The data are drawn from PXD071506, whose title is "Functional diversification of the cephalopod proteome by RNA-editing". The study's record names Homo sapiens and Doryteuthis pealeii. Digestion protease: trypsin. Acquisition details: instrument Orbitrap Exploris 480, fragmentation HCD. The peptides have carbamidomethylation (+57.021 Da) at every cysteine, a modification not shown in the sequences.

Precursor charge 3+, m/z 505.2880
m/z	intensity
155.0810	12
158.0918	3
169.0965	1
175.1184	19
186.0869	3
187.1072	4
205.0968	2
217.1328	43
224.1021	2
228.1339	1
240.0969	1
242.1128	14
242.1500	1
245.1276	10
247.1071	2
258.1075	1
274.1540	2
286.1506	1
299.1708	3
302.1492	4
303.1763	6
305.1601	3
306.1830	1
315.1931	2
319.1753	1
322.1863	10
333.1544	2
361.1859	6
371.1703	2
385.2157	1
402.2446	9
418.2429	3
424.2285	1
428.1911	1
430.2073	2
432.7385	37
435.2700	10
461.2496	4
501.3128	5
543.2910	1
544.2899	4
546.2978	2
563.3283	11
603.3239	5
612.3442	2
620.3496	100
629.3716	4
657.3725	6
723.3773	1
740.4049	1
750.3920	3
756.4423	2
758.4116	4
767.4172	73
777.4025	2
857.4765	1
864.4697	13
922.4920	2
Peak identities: 175.1184: y1, 402.2446: y4, 303.1763: y3, 657.3725: b6, 501.3128: y5, 629.3716: y6, 758.4116: y7, 544.2899: b5, 158.0918: y1-NH3, 756.4423: b7, 315.1931: y6²⁺, 612.3442: y6-NH3, 740.4049: y7-H2O, 857.4765: y8, 286.1506: y3-NH3, 385.2157: y4-NH3
Proposed peptides: {"VGMKQIVEQVVGAR": "firm"}
Modified residues: none
Molecular formula: C65H116N20O19S
Precursor neutral mass: 1512.842 Da
Residues whose order the peaks leave open: V1-Q5, G12-A13